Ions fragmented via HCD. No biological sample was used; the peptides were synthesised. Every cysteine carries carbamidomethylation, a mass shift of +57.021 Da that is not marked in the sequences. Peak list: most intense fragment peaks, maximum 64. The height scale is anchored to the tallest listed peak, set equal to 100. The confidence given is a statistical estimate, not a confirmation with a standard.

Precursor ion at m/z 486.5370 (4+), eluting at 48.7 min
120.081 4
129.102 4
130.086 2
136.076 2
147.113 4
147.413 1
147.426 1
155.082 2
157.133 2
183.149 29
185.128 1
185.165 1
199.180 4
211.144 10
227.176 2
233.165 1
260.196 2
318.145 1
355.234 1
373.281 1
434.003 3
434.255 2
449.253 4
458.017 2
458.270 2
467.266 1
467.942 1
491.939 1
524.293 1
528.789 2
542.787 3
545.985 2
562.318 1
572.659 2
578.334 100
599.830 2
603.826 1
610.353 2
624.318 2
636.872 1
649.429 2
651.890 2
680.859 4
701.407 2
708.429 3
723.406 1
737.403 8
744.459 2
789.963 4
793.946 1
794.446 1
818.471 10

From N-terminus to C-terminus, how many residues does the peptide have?
Residues: 16.

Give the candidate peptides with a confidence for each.
PIPGYIVRNFHYLLIK, confident

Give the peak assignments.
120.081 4 immonium F
129.102 4 y1-H2O
130.086 2 y1-NH3
136.076 2 immonium Y
147.113 4 y1
147.413 1 ?
147.426 1 ?
155.082 2 int. PG
157.133 2 ?
183.149 29 a2
185.128 1 ?
185.165 1 ?
199.180 4 int. LL-CO
211.144 10 b2
227.176 2 int. LL
233.165 1 ?
260.196 2 y2
318.145 1 int. PGY
355.234 1 ?
373.281 1 y3
434.003 3 y14^4
434.255 2 y14^4 M+1
449.253 4 ?
458.017 2 ?
458.270 2 ?
467.266 1 ?
467.942 1 ?
491.939 1 ?
524.293 1 ?
528.789 2 ?
542.787 3 ?
545.985 2 y13^3
562.318 1 ?
572.659 2 ?
578.334 100 y14^3
599.830 2 ?
603.826 1 ?
610.353 2 ?
624.318 2 ?
636.872 1 ?
649.429 2 y5
651.890 2 y10^2
680.859 4 ?
701.407 2 ?
708.429 3 y11^2
723.406 1 ?
737.403 8 ?
744.459 2 ?
789.963 4 y12^2
793.946 1 ?
794.446 1 ?
818.471 10 y13^2